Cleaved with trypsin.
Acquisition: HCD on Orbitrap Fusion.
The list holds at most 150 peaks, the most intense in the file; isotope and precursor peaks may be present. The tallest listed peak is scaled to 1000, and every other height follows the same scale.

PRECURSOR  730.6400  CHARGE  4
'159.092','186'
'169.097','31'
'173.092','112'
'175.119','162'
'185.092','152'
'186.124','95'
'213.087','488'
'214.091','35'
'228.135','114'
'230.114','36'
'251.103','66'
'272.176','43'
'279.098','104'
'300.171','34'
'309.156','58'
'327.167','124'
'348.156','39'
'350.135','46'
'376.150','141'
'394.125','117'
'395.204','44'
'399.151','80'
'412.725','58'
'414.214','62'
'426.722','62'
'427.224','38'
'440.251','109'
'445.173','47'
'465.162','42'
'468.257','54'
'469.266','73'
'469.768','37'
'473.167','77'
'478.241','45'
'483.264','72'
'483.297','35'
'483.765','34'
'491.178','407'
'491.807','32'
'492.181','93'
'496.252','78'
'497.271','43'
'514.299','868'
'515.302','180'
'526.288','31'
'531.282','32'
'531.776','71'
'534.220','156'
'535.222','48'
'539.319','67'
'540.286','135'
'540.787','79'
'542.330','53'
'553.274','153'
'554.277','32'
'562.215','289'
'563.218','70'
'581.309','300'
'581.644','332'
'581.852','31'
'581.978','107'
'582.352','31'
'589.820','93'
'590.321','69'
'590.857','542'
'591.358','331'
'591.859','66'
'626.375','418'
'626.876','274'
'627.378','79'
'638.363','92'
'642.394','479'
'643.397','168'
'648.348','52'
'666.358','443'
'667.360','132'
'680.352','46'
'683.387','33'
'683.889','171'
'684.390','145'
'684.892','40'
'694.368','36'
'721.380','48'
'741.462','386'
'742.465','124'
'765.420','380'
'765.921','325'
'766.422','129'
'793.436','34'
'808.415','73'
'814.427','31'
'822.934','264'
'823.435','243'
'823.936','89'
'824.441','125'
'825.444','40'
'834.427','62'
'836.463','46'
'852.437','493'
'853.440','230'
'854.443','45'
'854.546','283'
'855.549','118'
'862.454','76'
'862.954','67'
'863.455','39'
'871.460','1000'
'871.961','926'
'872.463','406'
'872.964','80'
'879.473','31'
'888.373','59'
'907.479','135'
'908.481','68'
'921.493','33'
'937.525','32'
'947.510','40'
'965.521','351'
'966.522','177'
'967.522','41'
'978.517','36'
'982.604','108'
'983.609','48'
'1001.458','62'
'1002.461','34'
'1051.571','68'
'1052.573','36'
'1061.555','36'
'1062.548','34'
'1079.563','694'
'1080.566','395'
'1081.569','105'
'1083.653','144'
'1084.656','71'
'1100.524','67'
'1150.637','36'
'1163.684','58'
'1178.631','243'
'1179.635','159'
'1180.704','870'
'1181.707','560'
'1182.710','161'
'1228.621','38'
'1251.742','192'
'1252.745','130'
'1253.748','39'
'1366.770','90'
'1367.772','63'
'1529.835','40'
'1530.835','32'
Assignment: TAVSHGLWLNVPDYDAPTQLVKPLER 99%
Modifications: none
Formula: C133H207N35O39
Theoretical neutral mass: 2918.5290 Da
Error: +0.6 ppm
Order taken from the database: T1-A2, V3-H5, P23-E25
Identified fragments: 871.46 is y15(2+), 871.96 is y15(2+) 13C, 1180.70 is y10, 514.30 is y4, 1079.56 is b10, 1181.71 is y10 13C, 590.86 is y10(2+), 852.44 is b8, 213.09 is internal PD, 642.39 is y5, 666.36 is b7, 626.38 is y11(2+), 491.18 is internal PDYD, 872.46 is y15(2+) 13C2, 1080.57 is b10 13C, 741.46 is y6, 765.42 is y13(2+), 965.52 is b9, 581.64 is y15(3+) 13C, 591.36 is y10(2+) 13C, 765.92 is y13(2+) 13C, 581.31 is y15(3+), 562.22 is internal PDYDA, 854.55 is y7, 626.88 is y11(2+) 13C, 822.93 is y14(2+), 823.44 is y14(2+) 13C, 1178.63 is b11, 853.44 is b8 13C, 1251.74 is y11, 159.09 is immonium W, 515.30 is y4 13C, 966.52 is b9 13C, 683.89 is y12(2+), 643.40 is y5 13C, 175.12 is y1, 1182.71 is y10 13C2, 1179.64 is b11 13C, 553.27 is b6, 185.09 is internal PD-CO, 684.39 is y12(2+) 13C, 1083.65 is y9, 376.15 is internal PDY, 540.29 is b10(2+), 667.36 is b7 13C, 1252.75 is y11 13C, 766.42 is y13(2+) 13C2, 824.44 is a8, 742.47 is y6 13C, 327.17 is internal PTQ, 855.55 is y7 13C, 394.13 is internal DYD, 228.14 is internal LN, 173.09 is b2, 440.25 is internal PTQL, 982.60 is y8, 581.98 is y15(3+) 13C2, 1081.57 is b10 13C2, 279.10 is internal DY, 492.18 is internal PDYD 13C, 589.82 is b11(2+), 638.36 is a7, 1366.77 is y12, 823.94 is y14(2+) 13C2, 872.96 is y15(2+) 13C3, 627.38 is y11(2+) 13C2, 540.79 is b10(2+) 13C, 496.25 is b5, 862.45 is y15-H2O(2+), 483.26 is b9(2+), 531.78 is b10-NH3(2+), 1084.66 is y9 13C, 563.22 is internal PDYDA 13C, 590.32 is b11(2+) 13C, 1051.57 is a10, 862.95 is y15-H2O(2+) 13C, 539.32 is internal PTQLV, 591.86 is y10(2+) 13C2, 251.10 is internal DY-CO, 1367.77 is y12 13C, 414.21 is internal WLN, 834.43 is b8-H2O, 426.72 is b8(2+), 309.16 is internal PTQ-H2O, 1163.68 is y10-NH3, 468.26 is a5, 542.33 is y9(2+), 648.35 is b7-H2O, 983.61 is y8 13C, 350.14 is internal YDA, 478.24 is b5-H2O, 854.44 is b8 13C2, 395.20 is internal AVSH, 272.18 is internal LW-CO, 497.27 is y4-NH3, 465.16 is internal DYDA, 967.52 is b9 13C2, 684.89 is y12(2+) 13C2, 825.44 is a8 13C, 1529.84 is y13, 947.51 is b9-H2O, 1253.75 is y11 13C2, 863.46 is y15-H2O(2+) 13C2, 427.22 is b8(2+) 13C, 230.11 is internal TQ, 1061.56 is b10-H2O, 1052.57 is a10 13C, 1150.64 is a11, 483.30 is y8-NH3(2+), 214.09 is internal PD 13C, 300.17 is internal LW, 483.77 is b9(2+) 13C, 554.28 is b6 13C, 1530.84 is y13 13C, 491.81 is y8(2+), 937.53 is a9, 531.28 is b10-H2O(2+), 169.10 is internal AP, 581.85 is y10-H2O(2+), 814.43 is y14-NH3(2+), 582.35 is y10-H2O(2+) 13C